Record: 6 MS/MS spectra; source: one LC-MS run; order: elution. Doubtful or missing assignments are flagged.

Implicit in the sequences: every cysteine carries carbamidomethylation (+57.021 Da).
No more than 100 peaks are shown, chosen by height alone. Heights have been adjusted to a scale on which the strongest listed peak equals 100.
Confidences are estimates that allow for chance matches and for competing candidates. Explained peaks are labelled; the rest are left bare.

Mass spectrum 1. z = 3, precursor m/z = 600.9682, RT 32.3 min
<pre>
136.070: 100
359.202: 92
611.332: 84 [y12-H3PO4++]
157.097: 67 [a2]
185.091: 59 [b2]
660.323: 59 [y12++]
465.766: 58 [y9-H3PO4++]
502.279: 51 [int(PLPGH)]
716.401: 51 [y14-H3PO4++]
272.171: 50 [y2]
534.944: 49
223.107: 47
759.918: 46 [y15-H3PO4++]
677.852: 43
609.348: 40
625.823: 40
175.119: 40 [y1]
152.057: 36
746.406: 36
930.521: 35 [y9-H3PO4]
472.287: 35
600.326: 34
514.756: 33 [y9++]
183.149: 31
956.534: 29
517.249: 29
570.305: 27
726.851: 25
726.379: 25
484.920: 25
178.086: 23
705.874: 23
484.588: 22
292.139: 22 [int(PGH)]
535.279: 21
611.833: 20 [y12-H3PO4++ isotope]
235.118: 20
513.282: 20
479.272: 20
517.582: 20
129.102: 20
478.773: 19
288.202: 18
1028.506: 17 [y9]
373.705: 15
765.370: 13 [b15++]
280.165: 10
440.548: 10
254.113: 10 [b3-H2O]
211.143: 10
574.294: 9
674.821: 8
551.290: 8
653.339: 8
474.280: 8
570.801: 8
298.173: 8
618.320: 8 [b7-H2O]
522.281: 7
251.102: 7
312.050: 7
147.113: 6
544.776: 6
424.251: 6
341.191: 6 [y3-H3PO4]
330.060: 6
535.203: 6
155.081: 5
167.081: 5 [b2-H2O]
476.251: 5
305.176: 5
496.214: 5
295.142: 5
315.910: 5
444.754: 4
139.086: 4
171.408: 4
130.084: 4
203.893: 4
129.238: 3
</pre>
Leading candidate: SPSPLPGHPPAPARS[Phospho]PR
ID confidence: 0.90
PTMs: phosphorylation on S15 | Theoretical neutral mass: 1799.8832 Da | Backbone bonds with an ion: 5 of 16 | Protein match: Microtubule-associated serine/threonine-protein kinase 3 (MAST3, O60307) | Location: 1201-1217 | Precursor neutral mass: 1799.883 Da | Residues whose order the peaks leave open: S1-P2, S3-L5, P6-H8, P9-S15

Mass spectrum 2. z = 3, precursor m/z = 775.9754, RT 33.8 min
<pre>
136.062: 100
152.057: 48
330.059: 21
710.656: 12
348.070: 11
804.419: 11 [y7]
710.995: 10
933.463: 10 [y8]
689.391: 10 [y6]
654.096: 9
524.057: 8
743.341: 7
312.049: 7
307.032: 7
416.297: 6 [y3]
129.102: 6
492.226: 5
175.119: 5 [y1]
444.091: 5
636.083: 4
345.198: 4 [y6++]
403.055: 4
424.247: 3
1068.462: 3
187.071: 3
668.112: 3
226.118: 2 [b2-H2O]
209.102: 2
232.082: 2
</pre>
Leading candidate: KDS[Phospho]NELSDS[Phospho]AGEEDSADLKR
ID confidence: 0.35
Next best: KDS[Phospho]NELS[Phospho]DSAGEEDSADLKR [0.30]; KDSNELS[Phospho]DS[Phospho]AGEEDSADLKR [0.25]
The doubt is over which residue is modified.
Protein match: ATPase MORC2 (MORC2, Q9Y6X9) | Location: 771-790 | Precursor neutral mass: 2324.904 Da

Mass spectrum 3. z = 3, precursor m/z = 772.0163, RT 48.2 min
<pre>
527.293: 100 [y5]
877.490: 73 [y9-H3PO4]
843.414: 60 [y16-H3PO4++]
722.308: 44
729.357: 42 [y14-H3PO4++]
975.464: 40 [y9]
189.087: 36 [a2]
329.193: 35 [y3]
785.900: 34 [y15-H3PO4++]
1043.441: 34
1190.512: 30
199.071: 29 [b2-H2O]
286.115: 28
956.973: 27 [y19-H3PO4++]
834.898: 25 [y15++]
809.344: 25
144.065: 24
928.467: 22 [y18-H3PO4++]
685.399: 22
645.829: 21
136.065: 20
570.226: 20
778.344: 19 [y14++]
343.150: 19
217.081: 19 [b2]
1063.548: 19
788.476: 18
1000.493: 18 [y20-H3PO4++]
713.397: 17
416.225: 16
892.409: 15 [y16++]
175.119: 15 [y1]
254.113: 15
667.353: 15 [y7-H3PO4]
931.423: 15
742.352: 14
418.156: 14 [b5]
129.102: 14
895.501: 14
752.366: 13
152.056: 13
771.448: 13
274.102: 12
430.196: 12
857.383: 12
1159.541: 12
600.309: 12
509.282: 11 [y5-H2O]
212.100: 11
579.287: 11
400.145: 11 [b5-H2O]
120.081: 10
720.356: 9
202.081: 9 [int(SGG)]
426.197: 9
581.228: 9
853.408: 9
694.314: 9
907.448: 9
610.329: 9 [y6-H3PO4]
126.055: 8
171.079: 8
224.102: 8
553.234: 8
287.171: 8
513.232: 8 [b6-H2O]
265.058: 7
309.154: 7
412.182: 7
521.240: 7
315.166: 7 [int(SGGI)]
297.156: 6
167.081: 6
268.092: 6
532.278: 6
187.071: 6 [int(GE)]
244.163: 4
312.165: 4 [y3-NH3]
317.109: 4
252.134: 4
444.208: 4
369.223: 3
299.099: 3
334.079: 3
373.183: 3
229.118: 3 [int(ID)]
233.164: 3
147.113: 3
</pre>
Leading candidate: DTSGGIDLGEEQHPLGT[Phospho]PTPGR
ID confidence: 0.99
PTMs: phosphorylation on T17 | Theoretical neutral mass: 2313.0274 Da | Backbone bonds with an ion: 9 of 21 | Protein match: Bromodomain adjacent to zinc finger domain protein 2B (BAZ2B, Q9UIF8) | Location: 1267-1288 | Precursor neutral mass: 2313.027 Da | Residues whose order the peaks leave open: D1-T2, S3-G5, G9-H13, P14-T17, P18-T19, P20-G21

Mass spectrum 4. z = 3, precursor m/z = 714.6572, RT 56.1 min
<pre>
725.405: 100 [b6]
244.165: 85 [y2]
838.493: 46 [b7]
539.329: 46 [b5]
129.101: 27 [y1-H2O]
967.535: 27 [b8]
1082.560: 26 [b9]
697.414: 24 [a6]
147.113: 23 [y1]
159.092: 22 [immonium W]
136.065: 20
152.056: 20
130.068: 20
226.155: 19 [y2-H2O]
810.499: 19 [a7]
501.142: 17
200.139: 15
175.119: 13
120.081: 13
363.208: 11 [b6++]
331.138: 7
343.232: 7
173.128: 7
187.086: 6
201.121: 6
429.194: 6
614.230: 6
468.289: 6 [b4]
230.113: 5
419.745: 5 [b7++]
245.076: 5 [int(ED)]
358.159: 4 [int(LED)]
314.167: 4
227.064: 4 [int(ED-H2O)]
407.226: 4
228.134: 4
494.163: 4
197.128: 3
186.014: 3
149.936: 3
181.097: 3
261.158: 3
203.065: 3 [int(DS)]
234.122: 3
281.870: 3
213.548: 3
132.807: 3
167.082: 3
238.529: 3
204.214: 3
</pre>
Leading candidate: RPTLAWLEDSSSCS[Phospho]DIPK
ID confidence: 0.30
Next best: RPTLAWLEDSSS[Phospho]CSDIPK [0.25]; RPTLAWLEDSS[Phospho]SCSDIPK [0.25]; RPTLAWLEDS[Phospho]SSCSDIPK [0.10]
The doubt is over which residue is modified.
Protein match: Dual E2 ubiquitin-conjugating enzyme/E3 ubiquitin-protein ligase BIRC6 (BIRC6, Q9NR09) | Location: 451-468 | Precursor neutral mass: 2140.950 Da

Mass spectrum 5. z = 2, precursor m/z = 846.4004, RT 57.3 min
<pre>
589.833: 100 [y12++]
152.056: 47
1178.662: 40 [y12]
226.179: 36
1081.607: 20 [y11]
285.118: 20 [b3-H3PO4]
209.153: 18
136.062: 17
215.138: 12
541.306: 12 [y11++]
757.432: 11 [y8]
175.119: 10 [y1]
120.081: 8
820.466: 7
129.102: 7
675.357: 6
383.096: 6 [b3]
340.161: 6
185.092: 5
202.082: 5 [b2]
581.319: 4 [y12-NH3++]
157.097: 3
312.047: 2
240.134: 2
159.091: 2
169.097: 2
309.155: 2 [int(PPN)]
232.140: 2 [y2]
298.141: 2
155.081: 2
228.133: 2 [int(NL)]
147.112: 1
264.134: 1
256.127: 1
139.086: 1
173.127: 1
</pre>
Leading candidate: SNT[Phospho]MPPNLGNAGLLGR
ID confidence: 0.80
Next best: S[Phospho]NTMPPNLGNAGLLGR [0.10]
The doubt is over which residue is modified.
Protein match: SH3KBP1-binding protein 1 (SHKBP1, Q8TBC3) | Location: 161-176 | Precursor neutral mass: 1690.786 Da

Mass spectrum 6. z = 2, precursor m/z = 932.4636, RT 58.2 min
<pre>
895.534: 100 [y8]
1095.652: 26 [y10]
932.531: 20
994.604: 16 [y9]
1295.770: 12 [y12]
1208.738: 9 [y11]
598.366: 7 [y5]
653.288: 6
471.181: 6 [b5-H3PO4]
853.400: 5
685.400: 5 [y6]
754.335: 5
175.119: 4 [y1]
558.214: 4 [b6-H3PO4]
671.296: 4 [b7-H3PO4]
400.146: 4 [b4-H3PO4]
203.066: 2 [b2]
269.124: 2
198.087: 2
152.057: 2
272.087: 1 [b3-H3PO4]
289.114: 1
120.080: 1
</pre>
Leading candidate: SDS[Phospho]QASLTVPLSPQVVR
ID confidence: 0.95
PTMs: phosphorylation on S3 | Theoretical neutral mass: 1862.9139 Da | Backbone bonds with an ion: 9 of 16 | Protein match: Guanine nucleotide exchange protein SMCR8 (SMCR8, Q8TEV9) | Location: 487-503 | Precursor neutral mass: 1862.913 Da | Residues whose order the peaks leave open: S1-D2, S3-A5, P10-L11, P13-V16

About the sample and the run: Species of origin: Homo sapiens. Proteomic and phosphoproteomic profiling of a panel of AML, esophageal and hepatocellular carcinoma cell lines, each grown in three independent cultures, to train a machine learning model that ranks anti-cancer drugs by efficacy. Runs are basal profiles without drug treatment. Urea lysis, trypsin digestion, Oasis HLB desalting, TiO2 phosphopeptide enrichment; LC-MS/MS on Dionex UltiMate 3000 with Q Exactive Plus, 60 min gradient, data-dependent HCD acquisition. Sample details: material: cancer cell line. Proteolysis was carried out with trypsin. What were the spectra measured on? Q Exactive Plus.